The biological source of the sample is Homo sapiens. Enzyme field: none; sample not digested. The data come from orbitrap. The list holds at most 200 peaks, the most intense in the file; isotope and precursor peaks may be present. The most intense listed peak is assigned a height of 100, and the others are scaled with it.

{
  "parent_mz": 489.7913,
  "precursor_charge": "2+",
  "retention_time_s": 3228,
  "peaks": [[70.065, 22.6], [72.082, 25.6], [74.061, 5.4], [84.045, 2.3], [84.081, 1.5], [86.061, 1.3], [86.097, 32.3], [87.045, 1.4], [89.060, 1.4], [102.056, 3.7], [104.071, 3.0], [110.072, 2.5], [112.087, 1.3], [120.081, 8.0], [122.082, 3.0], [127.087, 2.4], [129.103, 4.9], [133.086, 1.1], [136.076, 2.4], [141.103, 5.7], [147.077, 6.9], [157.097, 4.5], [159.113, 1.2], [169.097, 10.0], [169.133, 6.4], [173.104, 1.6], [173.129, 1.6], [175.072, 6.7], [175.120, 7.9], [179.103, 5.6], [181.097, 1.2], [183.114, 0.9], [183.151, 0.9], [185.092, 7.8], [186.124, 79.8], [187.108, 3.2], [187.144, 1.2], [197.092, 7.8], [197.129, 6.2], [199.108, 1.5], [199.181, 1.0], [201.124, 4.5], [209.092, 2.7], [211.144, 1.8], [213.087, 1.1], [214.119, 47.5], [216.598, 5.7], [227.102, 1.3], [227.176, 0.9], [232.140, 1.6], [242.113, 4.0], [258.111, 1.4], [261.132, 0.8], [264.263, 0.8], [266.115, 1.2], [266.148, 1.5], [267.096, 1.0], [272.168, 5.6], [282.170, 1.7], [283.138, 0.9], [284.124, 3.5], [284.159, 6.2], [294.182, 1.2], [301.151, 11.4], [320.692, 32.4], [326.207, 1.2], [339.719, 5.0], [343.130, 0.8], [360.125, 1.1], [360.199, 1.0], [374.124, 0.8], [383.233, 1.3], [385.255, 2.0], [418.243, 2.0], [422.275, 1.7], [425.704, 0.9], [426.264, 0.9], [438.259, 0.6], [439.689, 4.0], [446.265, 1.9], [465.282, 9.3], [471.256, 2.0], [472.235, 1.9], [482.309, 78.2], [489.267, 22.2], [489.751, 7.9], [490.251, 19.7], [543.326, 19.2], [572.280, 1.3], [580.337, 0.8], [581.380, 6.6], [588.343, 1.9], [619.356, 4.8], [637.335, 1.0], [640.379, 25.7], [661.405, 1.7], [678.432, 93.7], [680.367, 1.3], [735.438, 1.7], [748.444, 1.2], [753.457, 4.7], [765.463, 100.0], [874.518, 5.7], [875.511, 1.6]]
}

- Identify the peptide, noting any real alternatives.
  NVSPVPPLR (confident, 99%)

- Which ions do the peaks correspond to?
  175.120 → y1
385.255 → y3
482.309 → y4
581.380 → y5
678.432 → y6
339.719 → y6++
765.463 → y7
383.233 → y7++
214.119 → b2
301.151 → b3
465.282 → y4-NH3
661.405 → y6-NH3
197.092 → b2-NH3
283.138 → b3-H2O
284.124 → b3-NH3
186.124 → a2
157.097 → int SP-CO
159.113 → int VS-CO
169.097 → int VS-H2O
169.133 → int PV-CO
183.151 → int PL-CO
185.092 → int SP
187.108 → int VS
197.129 → int PV
211.144 → int PL
266.148 → int VSP-H2O
284.159 → int VSP
294.182 → int PVP
70.065 → Imm-P
72.082 → Imm-V
86.097 → Imm-L/I
112.087 → Imm-R-NH3

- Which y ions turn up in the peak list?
  y1, y3, y4, y5, y6 and y7.

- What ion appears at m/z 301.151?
  The m/z 301.151 peak is b3, meaning the first 3 residues (NVS), charge 1+.

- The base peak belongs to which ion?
  m/z 765.463 corresponds to y7, i.e. the last 7 residues (SPVPPLR), charge 1+.